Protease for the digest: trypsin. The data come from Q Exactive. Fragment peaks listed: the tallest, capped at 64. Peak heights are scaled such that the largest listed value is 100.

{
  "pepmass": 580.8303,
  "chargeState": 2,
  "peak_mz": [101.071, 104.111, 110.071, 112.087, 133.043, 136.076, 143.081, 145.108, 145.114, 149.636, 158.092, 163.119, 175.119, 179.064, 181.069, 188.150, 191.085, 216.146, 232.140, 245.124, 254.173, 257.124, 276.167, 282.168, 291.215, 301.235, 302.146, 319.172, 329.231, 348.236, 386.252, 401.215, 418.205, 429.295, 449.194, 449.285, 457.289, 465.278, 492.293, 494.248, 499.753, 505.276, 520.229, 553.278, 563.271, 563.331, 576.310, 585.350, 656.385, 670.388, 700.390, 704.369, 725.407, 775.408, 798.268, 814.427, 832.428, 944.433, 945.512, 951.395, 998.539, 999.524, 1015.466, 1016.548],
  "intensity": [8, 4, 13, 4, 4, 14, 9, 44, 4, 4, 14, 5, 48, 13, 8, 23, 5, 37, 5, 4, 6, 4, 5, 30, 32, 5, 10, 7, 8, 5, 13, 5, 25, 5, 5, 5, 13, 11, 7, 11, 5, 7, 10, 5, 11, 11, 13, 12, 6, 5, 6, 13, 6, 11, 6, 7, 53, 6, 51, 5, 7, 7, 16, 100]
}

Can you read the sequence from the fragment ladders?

For precursor m/z 580.8303 and charge 2+: neutral mass 1159.646 Da.

y ladder from the C-terminus, baseline water + proton = 19.018:
y1 175.119: +156.101 = R
y3 319.172: +144.053 = a gap (could be G + S, in either order)
y5 505.276: +186.104 = a gap (could be S + V, in either order)
y6 576.310: +71.034 = A
y7 704.369: +128.059 = Q
y8 775.408: +71.039 = A
y9 832.428: +57.020 = G
y10 945.512: +113.084 = L/I
Final y -> MH+: 215.14 = A with the terminal +144.10

Take a proton (1.007) as the start and read the b series from the N-terminus:
b1 216.146: +215.139 = A with the terminal +144.10
b2 329.231: +113.085 = L/I
b3 386.252: +57.021 = G
b4 457.289: +71.037 = A
b5 585.350: +128.061 = Q
b6 656.385: +71.035 = A

Combined: [iTRAQ4plex]-ALGAQA{186.104}{144.053}R. These steps give only the mass of each gap. L stands for leucine or isoleucine, which have the same mass.

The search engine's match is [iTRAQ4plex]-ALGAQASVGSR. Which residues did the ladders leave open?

186.104 Da is SV, whose residues add up to 186.100.
144.053 Da is GS, whose residues add up to 144.053.
Whole peptide: calculated 1159.643 Da, measured 1159.646.

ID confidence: very strong
Peak identities: 101.071 is immonium Q | 112.087 is immonium R-NH3 | 145.108 is intact tag | 158.092 is y1-NH3 | 175.119 is y1 | 188.150 is a1 | 216.146 is b1 | 245.124 is y2-NH3 | 257.124 is GAQ internal | 301.235 is a2 | 302.146 is y3-NH3 | 319.172 is y3 | 329.231 is b2 | 386.252 is b3 | 401.215 is y4-NH3 | 429.295 is a4 | 457.289 is b4 | 505.276 is y5 | 576.310 is y6 | 585.350 is b5 | 656.385 is b6 | 704.369 is y7 | 725.407 is b7-H2O | 775.408 is y8 | 832.428 is y9 | 945.512 is y10